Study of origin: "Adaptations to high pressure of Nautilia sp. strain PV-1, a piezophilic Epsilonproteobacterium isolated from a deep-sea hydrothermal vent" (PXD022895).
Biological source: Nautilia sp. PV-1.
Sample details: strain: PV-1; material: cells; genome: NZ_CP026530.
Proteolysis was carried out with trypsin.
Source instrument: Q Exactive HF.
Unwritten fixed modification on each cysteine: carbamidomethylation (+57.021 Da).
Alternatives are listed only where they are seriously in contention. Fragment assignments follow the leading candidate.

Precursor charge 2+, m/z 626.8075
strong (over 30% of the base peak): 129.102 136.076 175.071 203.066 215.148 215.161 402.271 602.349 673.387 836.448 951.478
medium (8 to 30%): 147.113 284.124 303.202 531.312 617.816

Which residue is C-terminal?
Lysine, K.

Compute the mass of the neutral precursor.
In daltons, 1251.600, from (m/z − 1.00728) × 2.

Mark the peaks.
y1-H2O 129.102, imm Y 136.076, y1 147.113, a2 175.071, b2 203.066, b3-H2O 284.124, y3 303.202, y4 402.271, y5 531.312, y6 602.349, y7 673.387, y8 836.448, y9 951.478

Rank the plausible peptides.
* DSVDYAAEVGVK (confident, 99%)

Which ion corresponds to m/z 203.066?
What appears at m/z 203.066 is b2, namely the first 2 residues (DS), charge 1+.